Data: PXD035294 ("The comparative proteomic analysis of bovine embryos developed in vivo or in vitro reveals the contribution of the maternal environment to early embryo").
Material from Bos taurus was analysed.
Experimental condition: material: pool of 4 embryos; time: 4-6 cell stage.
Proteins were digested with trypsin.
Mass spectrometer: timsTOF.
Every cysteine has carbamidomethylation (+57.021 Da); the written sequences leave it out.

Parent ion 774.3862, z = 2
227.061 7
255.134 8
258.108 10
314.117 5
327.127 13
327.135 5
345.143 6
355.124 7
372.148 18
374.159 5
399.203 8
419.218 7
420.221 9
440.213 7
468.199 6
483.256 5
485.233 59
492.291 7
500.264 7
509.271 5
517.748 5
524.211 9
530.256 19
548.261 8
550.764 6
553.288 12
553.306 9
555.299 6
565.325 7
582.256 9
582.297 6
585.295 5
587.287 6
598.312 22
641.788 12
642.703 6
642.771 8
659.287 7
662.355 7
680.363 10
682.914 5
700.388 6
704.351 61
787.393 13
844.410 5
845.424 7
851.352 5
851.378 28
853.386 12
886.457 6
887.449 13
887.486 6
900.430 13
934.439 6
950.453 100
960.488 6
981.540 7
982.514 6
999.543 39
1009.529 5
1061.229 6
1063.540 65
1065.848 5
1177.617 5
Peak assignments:
258.108,b3
355.124,b4-NH3
372.148,b4
419.218,y4
468.199,b5-NH3
485.233,b5
530.256,y5-H2O
548.261,y5
598.312,b6
680.363,b7-NH3
704.351,y7
844.410,b8
851.378,y8
886.457,y9-CH4SO
950.453,y9
982.514,b10-H2O
999.543,y10-CH4SO
1063.540,y10
Suggested sequence: DAANILVM[Oxidation]GVENSAK (99%)
Mods: oxidation on M8
Precursor error: -5.3 ppm
Matched intensity: 59%
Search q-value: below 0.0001
Protein: Required for meiotic nuclear division 1 homolog (RMND1, F1MS81)
Protein positions: 206-220
Precursor neutral mass: 1546.758 Da